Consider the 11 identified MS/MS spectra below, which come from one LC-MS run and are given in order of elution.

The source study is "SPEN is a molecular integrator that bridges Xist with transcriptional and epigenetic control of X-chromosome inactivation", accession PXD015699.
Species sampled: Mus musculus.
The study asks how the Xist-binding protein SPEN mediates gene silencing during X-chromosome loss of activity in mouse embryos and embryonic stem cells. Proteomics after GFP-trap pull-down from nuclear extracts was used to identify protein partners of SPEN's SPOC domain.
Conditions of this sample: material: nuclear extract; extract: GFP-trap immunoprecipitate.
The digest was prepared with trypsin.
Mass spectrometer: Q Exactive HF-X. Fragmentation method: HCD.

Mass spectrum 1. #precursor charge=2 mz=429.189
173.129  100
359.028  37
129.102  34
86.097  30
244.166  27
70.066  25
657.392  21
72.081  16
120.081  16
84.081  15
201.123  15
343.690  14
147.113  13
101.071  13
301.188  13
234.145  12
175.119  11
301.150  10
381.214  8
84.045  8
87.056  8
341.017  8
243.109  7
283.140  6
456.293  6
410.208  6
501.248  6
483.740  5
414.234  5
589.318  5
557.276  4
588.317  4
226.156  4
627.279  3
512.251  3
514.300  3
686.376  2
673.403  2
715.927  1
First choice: ETDMFSK
Match confidence: very likely
Matched intensity: 21%; Bonds covered: 5 of 6; Protein: Retroelement silencing factor 1 (Resf1, Q5DTW7); Organism: Mus musculus
Peak annotations: Imm-E-H2O = 84.045, Imm-K-NH3 = 84.081, Imm-F = 120.081, y1-H2O = 129.102, y1 = 147.113, y2 = 234.145, y3 = 381.214, y4 = 512.251, y5 = 627.279

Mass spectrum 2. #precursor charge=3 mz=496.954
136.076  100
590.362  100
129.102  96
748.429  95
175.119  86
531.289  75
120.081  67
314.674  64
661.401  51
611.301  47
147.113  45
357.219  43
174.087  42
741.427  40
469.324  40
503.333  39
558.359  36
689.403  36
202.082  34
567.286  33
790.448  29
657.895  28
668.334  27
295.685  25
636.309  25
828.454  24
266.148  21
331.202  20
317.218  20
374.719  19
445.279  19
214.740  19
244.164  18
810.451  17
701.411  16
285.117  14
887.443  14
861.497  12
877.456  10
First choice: SSSRLPLSASSLKR
Match confidence: near certain
Matched intensity: 47%; Bonds covered: 9 of 13
Peak annotations: y1 = 175.119, b5++ = 266.148, y5++ = 295.685, b6++ = 314.674, y6++ = 331.202, y7++ = 374.719, y4 = 503.333, b5 = 531.289, y5 = 590.362, y12++ = 657.895, y6 = 661.401, y13++ = 701.411, b7 = 741.427, y7 = 748.429, b8-H2O = 810.451, b8 = 828.454

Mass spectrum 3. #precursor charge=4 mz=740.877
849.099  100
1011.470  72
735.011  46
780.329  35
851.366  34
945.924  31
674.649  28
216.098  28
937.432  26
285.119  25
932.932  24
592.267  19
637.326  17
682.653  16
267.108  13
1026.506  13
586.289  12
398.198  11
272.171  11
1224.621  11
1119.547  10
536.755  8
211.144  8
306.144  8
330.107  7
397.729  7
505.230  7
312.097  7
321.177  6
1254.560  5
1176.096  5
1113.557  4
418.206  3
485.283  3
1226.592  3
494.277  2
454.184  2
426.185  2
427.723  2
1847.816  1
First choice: NTSLPPLWSPEAERSHSLSQHTAISSK
Match confidence: very likely
Matched intensity: 32%; Bonds covered: 7 of 26; Protein: Nuclear pore complex protein Nup153 (Nup153, E9Q3G8); Organism: Mus musculus
Peak annotations: b2 = 216.098, b3-H2O = 285.119, y3 = 321.177, b4-H2O = 398.198, y8-NH3++ = 427.723, internal-PPLW = 494.277, y23+++ = 849.099, y19++ = 1026.506, y20++ = 1119.547, y21++ = 1176.096, y22++ = 1224.621

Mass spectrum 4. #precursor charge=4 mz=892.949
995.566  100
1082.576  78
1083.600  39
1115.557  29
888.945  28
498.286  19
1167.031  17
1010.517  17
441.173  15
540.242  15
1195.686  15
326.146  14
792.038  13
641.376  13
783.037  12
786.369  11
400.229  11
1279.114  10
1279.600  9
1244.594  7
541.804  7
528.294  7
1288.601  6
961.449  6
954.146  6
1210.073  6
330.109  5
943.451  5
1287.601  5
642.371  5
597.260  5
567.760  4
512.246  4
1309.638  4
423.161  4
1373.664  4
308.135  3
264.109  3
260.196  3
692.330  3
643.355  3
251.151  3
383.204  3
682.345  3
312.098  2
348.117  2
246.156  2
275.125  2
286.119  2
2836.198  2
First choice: SHTDVGLLEYQHHPRDYTSHLSPGSIIQPQR
Match confidence: very likely
Matched intensity: 68%; Bonds covered: 13 of 30; Protein: Nuclear receptor corepressor 2 (Ncor2, Q9WU42); Organism: Mus musculus
Peak annotations: internal-HL = 251.151, internal-HH = 275.125, b3-H2O = 308.135, b3 = 326.146, y3-NH3 = 383.204, y3 = 400.229, b4-H2O = 423.161, b4 = 441.173, y9++ = 498.286, a5 = 512.246, y4 = 528.294, b5 = 540.242, y10++ = 541.804, b6 = 597.260, y5 = 641.376, b7-H2O = 692.330, b20+++ = 792.038, b16++ = 943.451, y9 = 995.566, y26+++ = 1010.517, y10 = 1082.576, b10 = 1115.557, y11 = 1195.686, b22-NH3++ = 1279.114, b22++ = 1287.601, y23++ = 1373.664

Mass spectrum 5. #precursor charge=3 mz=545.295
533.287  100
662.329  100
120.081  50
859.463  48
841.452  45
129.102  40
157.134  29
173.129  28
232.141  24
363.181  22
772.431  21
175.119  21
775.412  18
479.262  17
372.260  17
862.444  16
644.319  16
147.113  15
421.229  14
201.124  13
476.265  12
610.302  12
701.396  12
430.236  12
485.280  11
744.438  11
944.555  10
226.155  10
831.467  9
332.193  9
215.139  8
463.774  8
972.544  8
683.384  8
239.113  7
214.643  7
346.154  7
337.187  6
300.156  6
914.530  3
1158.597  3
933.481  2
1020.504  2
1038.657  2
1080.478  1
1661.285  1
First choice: VGRTVTSASIEGLMGR
Match confidence: near certain
Matched intensity: 74%; Bonds covered: 9 of 15; Protein: Nuclear receptor corepressor 2 (Ncor2, Q9WU42); Organism: Mus musculus
Peak annotations: a2 = 129.102, internal-TV-CO = 173.129, y1 = 175.119, internal-TV = 201.124, y2 = 232.141, internal-IEG = 300.156, y3-NH3 = 346.154, y3 = 363.181, b9-H2O++ = 421.229, b9++ = 430.236, y4 = 476.265, y5 = 533.287, y6-H2O = 644.319, y6 = 662.329, b7-H2O = 683.384, b7 = 701.396, a8 = 744.438, b8 = 772.431, y7 = 775.412, a9 = 831.467, b9-H2O = 841.452, b9 = 859.463, y8 = 862.444, y9 = 933.481, a10 = 944.555, b10 = 972.544

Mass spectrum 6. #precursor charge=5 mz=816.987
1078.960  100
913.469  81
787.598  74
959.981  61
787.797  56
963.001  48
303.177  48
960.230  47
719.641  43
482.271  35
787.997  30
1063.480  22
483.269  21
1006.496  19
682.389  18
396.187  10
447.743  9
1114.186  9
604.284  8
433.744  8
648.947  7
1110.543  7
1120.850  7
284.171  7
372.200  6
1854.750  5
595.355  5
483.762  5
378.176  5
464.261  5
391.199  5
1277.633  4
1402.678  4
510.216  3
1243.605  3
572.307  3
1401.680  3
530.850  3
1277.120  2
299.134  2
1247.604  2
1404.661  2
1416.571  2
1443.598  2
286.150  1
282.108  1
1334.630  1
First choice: SAGRPPGTGLAYDRIQGQVPDSLTDDREEEEHWDQR
Match confidence: very likely
Matched intensity: 47%; Bonds covered: 13 of 35; Protein: Histone-lysine N-methyltransferase SETD2 (Setd2, E9Q5F9); Organism: Mus musculus
Peak annotations: y2-NH3 = 286.150, y2 = 303.177, b4 = 372.200, b9++ = 391.199, b10++ = 447.743, b11++ = 483.269, y11+++ = 510.216, y4 = 604.284, y15+++ = 648.947, y17+++ = 719.641, b18++ = 913.469, b19++ = 963.001, y17++ = 1078.960, b31+++ = 1114.186, b13 = 1243.605, b25++ = 1277.120, b26++ = 1334.630

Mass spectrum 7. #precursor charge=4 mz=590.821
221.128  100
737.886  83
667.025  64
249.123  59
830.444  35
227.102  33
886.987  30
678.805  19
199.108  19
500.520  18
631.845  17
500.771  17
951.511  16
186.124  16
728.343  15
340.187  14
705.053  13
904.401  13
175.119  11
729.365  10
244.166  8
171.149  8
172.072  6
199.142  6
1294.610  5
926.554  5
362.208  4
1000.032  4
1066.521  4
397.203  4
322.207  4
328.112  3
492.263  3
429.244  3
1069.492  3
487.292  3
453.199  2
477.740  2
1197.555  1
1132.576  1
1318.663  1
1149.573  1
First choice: TFLPELGKPDIEFTESKRPR
Match confidence: very likely
Matched intensity: 80%; Bonds covered: 9 of 19; Protein: Nuclear receptor corepressor 2 (Ncor2, Q9WU42); Organism: Mus musculus
Peak annotations: y1 = 175.119, internal-GK = 186.124, internal-PE-CO = 199.108, a2 = 221.128, internal-PE = 227.102, b2 = 249.123, y5++ = 322.207, internal-LPE = 340.187, b3 = 362.208, y12+++ = 492.263, y17++++ = 500.520, y17++++ isotope = 500.771, y10++ = 631.845, y17+++ = 667.025, y12++ = 737.886, y14++ = 830.444, y15++ = 886.987, y16++ = 951.511, y17++ = 1000.032, y9-NH3 = 1132.576

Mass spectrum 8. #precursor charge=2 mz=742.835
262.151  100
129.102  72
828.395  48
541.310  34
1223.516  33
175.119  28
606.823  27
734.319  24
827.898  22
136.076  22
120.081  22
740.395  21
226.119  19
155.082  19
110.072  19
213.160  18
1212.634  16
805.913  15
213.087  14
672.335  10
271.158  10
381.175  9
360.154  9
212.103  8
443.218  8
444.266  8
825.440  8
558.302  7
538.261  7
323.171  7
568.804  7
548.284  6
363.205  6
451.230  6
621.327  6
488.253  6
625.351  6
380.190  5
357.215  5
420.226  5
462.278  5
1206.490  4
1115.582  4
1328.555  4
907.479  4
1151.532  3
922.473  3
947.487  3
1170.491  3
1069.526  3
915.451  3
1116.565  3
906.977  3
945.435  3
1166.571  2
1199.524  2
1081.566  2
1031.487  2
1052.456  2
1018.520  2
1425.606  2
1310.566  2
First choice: REFFMFSYDSR
Match confidence: near certain
Matched intensity: 32%; Bonds covered: 6 of 10; Protein: Protein TASOR (Tasor, Q69ZR9); Organism: Mus musculus
Peak annotations: Imm-F = 120.081, Imm-Y = 136.076, y1 = 175.119, y2 = 262.151, y3-NH3 = 360.154, precursor-NH3++ = 734.319, b7 = 945.435, y8 = 1052.456, y9 = 1199.524, b9-NH3 = 1206.490, b9 = 1223.516, b10 = 1310.566, y10 = 1328.555
Another precursor seems to contribute: KLEEERHTLITEMVALNPDFKPPADYKPPATR, charge 5, m/z 742.19; its peaks: y5 = 541.310, b7 = 922.473, y10 = 1115.582, y11 = 1212.634

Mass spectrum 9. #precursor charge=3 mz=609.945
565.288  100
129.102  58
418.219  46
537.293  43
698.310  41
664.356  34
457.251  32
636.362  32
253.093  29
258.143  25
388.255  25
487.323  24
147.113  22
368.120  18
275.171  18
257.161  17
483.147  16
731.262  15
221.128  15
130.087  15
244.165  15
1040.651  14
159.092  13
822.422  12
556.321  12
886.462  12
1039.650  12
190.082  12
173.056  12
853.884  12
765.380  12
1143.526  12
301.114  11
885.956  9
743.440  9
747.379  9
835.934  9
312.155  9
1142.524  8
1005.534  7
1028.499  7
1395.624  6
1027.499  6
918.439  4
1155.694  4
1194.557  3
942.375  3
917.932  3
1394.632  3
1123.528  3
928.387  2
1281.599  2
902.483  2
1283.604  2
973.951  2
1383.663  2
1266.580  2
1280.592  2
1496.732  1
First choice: DGQWFADWHEVPQGR
Match confidence: very likely
Matched intensity: 11%; Bonds covered: 7 of 14; Protein: RNA cytosine C(5)-methyltransferase NSUN2 (Nsun2, Q1HFZ0); Organism: Mus musculus
Peak annotations: Imm-W = 159.092, b2 = 173.056, b3 = 301.114, y4 = 457.251, y5 = 556.321, y7 = 822.422, y9 = 1123.528, y10 = 1194.557

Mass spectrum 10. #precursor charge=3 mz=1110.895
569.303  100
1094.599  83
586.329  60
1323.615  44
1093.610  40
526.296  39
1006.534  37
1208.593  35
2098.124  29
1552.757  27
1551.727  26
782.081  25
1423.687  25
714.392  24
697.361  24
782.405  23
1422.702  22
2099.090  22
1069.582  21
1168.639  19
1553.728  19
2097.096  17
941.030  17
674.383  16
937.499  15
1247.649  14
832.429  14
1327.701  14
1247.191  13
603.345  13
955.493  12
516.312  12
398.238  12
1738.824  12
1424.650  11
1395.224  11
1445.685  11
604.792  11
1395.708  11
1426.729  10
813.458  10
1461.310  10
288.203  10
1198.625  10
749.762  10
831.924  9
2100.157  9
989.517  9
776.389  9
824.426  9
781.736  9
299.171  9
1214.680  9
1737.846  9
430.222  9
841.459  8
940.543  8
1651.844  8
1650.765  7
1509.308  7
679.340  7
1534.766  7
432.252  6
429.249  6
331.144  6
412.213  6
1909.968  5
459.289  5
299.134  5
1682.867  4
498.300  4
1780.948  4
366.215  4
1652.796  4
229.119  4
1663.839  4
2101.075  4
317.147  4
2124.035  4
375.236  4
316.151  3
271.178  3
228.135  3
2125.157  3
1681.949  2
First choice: LISQTGPVHAPIFTMSVEVDGSNFEASGPSKK
Match confidence: very likely
Matched intensity: 30%; Bonds covered: 12 of 31; Protein: Interleukin enhancer-binding factor 3 (Ilf3, Q9Z1X4); Organism: Mus musculus
Peak annotations: internal-SQT-H2O = 299.134, internal-SVE = 316.151, internal-SQT = 317.147, internal-APIF = 429.249, y4 = 459.289, y5-H2O = 498.300, y5 = 516.312, b5-NH3 = 526.296, y6-NH3 = 586.329, y6 = 603.345, y12++ = 604.792, y7 = 674.383, b16-H2O++ = 831.924, b16-NH3++ = 832.429, y12 = 1208.593, b12 = 1214.680, y13 = 1323.615, y14 = 1422.702, y15 = 1551.727, y30++ = 1552.757, y16 = 1650.765, b16-NH3 = 1663.839, y17 = 1737.846

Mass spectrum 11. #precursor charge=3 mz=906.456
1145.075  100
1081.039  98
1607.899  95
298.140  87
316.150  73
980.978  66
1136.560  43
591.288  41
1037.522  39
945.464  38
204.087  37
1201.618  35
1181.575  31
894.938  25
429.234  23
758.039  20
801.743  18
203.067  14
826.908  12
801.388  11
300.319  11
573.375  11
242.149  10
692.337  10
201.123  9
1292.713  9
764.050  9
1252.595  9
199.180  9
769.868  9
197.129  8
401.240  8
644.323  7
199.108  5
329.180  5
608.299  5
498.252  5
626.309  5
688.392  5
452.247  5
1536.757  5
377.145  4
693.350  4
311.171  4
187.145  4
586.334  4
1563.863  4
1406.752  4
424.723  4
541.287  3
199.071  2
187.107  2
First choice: DSLIQSLATHLELDGFERGPFSER
Match confidence: near certain
Matched intensity: 71%; Bonds covered: 12 of 23; Protein: DNA repair protein RAD50 (Rad50, P70388); Organism: Mus musculus
Peak annotations: internal-SL = 201.123, b2 = 203.067, internal-IQ = 242.149, b3-H2O = 298.140, internal-IQS-H2O = 311.171, b3 = 316.150, internal-IQS = 329.180, a4 = 401.240, y7++ = 424.723, b4 = 429.234, y10++ = 591.288, b6-H2O = 626.309, b6 = 644.323, y6 = 692.337, y13++ = 769.868, y15++ = 894.938, y16++ = 945.464, y17++ = 980.978, y18++ = 1037.522, y19++ = 1081.039, y20-NH3++ = 1136.560, y20++ = 1145.075, y10 = 1181.575, y21++ = 1201.618